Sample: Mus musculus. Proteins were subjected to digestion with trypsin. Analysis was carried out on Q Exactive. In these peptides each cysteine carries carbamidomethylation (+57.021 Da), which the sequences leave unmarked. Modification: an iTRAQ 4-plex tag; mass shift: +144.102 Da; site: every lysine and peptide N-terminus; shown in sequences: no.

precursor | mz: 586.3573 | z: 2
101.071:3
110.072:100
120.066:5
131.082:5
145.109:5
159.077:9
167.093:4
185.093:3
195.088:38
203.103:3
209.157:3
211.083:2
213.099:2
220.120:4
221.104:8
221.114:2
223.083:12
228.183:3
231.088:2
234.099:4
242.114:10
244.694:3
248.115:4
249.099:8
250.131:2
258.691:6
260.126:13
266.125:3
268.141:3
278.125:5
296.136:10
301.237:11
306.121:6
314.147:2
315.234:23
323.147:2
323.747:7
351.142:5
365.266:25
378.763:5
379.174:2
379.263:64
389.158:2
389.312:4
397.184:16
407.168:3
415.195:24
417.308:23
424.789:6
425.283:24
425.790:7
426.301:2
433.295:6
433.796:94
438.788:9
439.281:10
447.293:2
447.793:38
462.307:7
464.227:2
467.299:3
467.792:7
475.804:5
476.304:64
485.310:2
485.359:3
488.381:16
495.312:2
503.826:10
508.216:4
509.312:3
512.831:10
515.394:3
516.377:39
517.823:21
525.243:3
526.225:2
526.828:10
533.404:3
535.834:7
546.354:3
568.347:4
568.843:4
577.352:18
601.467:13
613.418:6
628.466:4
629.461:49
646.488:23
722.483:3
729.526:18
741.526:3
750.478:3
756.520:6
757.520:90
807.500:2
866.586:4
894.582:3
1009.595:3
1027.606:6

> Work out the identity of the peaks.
[(101.071, "immonium Q"), (110.072, "immonium H"), (120.066, "y1"), (131.082, "int GT-CO"), (145.109, "whole tag"), (159.077, "int GT"), (167.093, "int HG-CO"), (195.088, "int HG"), (203.103, "y2-H2O"), (221.114, "y2"), (260.126, "y3-H2O"), (266.125, "int QH"), (278.125, "int HGT-H2O"), (296.136, "int HGT"), (323.147, "int QHG"), (379.263, "b4(2+)"), (389.312, "a1"), (397.184, "y4-H2O"), (415.195, "y4"), (417.308, "b1"), (438.788, "b5-H2O(2+)"), (439.281, "b5-NH3(2+)"), (447.793, "b5(2+)"), (467.299, "b6-H2O(2+)"), (467.792, "b6-NH3(2+)"), (476.304, "b6(2+)"), (488.381, "a2"), (516.377, "b2"), (517.823, "b7-H2O(2+)"), (525.243, "y5-H2O"), (526.225, "y5-NH3"), (526.828, "b7(2+)"), (577.352, "p-H2O(2+)"), (601.467, "a3"), (629.461, "b3"), (729.526, "a4"), (757.520, "b4"), (866.586, "a5"), (894.582, "b5")]

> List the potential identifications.
KVLQHGTT (99%)

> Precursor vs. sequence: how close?
The deviation from the calculated m/z of 586.3555 is +3.1 ppm.

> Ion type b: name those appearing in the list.
b1, b2, b3, b4, b5, b6 and b7.

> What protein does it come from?
Sperm acrosome-associated protein 9 (Spaca9, Q7TPM5), residues 161 to 168.